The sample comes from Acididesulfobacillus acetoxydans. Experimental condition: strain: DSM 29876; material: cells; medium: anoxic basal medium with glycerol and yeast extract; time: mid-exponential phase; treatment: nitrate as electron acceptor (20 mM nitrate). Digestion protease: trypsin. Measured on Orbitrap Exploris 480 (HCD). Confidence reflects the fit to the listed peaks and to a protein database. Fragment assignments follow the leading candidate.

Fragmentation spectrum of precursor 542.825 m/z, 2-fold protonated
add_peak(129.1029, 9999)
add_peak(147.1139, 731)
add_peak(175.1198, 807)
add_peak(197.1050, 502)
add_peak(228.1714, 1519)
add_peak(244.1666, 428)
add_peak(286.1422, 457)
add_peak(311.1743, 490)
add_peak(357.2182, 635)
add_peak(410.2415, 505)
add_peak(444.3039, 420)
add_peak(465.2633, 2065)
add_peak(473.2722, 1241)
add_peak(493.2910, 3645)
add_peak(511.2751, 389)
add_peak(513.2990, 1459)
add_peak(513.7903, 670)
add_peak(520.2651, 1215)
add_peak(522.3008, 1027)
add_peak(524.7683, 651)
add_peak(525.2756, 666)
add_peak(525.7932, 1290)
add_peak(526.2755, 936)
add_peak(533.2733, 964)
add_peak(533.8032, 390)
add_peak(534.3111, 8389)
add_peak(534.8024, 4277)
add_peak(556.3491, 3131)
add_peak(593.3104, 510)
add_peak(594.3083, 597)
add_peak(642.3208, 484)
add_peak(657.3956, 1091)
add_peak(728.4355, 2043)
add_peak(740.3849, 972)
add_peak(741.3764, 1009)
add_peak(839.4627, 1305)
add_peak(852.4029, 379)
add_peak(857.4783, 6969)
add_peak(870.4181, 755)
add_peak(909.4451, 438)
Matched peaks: y1-H2O (129.1029), y1 (147.1139), b2 (228.1714), internal PGGV (311.1743), b3 (357.2182), b4-H2O (410.2415), y10^2+ (493.2910), p-NH3^2+ (534.3111), y6 (556.3491), y7 (657.3956), y8 (728.4355), b9 (839.4627), y9 (857.4783)
Likeliest peptide: VKEATPGGVVK
Est. probability: 99%
Competing matches: none
Mods: none; Cleavages seen: 7 of 10; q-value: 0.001; From protein: Large ribosomal subunit protein uL14 (rplN, A0A8S0WWB0); Location: 43-53; Organism: Acididesulfobacillus acetoxydans; Specificity: one end was not made by the enzyme